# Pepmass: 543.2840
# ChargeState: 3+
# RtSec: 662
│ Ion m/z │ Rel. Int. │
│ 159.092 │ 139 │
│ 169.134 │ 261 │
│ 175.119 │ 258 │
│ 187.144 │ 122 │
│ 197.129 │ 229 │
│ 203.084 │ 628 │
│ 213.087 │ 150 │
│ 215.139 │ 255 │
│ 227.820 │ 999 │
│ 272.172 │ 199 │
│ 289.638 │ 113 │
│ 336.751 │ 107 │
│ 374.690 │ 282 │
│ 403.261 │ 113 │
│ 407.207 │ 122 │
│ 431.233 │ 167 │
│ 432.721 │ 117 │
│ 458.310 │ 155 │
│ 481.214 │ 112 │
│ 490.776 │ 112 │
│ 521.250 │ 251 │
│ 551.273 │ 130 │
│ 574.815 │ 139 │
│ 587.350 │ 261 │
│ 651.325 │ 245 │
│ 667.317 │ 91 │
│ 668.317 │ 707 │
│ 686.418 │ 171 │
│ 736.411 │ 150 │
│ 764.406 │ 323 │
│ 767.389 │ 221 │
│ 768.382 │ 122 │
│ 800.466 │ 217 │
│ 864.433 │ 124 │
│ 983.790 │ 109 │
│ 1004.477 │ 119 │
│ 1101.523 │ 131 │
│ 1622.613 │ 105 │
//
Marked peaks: [(175.12, "y1"), (407.21, "y3"), (521.25, "y4"), (668.32, "y5"), (767.39, "y6"), (864.43, "y7"), (432.72, "y7^2"), (481.21, "b5"), (651.33, "b7"), (764.41, "b8"), (431.23, "b9^2"), (736.41, "a8")]
Assignment: GGQTHIGLPVFNTMR
Confidence in the match: high, 99%
Next best: nothing close
PTMs: none | Elemental formula: C71H114N22O20S | Share of listed intensity explained: 34% | Precursor neutral mass: 1626.830 Da

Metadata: Enzyme: trypsin. Acquisition instrument: Orbitrap Exploris 240.